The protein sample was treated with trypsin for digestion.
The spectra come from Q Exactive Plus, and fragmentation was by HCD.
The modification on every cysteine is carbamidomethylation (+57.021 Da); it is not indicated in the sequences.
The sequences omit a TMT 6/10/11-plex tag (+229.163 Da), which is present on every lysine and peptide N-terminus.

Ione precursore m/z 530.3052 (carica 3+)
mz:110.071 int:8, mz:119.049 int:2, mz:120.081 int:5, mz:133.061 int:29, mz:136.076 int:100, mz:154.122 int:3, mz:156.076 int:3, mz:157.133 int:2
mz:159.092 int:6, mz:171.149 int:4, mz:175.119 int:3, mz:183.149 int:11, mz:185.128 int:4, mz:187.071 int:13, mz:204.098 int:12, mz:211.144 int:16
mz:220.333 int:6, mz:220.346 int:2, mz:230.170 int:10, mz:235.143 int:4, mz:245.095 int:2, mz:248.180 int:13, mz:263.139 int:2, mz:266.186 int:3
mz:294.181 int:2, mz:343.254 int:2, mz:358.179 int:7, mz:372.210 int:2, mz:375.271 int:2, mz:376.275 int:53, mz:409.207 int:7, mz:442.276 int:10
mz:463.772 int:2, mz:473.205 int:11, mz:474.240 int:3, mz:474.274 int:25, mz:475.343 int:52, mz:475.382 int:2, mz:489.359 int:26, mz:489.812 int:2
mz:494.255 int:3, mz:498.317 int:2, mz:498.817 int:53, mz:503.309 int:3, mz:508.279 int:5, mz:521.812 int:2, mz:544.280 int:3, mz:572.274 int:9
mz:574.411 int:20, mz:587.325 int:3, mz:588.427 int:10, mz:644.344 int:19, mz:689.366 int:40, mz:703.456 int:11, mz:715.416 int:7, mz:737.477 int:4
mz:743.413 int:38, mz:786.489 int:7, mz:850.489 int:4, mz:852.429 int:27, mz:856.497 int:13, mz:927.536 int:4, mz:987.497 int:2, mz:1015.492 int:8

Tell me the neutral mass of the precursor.
Subtract 1.00728 from the m/z and multiply the result by 3: 1587.894 Da.

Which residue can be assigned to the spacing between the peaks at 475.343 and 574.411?
Peak-to-peak difference 99.068; matches valine (V), residue mass 99.068.

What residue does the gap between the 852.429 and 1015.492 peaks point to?
With a residue mass of 163.063, tyrosine (Y) matches the gap of 163.063.

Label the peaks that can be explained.
m/z 376.28: y1 +K
m/z 475.34: y2 +V
m/z 574.41: y3 +V
m/z 737.48: y4 +Y
m/z 587.33: y8^2
m/z 689.37: b5
m/z 852.43: b6 +Y
m/z 1015.49: b7 +Y
m/z 987.50: a7
m/z 187.07: AD internal
m/z 235.14: YV-28 internal
m/z 263.14: YV internal
m/z 136.08: imm Y
m/z 230.17: tag ion

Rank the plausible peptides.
{"SVSADYYVVK": "near certain"}

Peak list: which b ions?
b5, b6 and b7.

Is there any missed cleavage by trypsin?
Count: 0.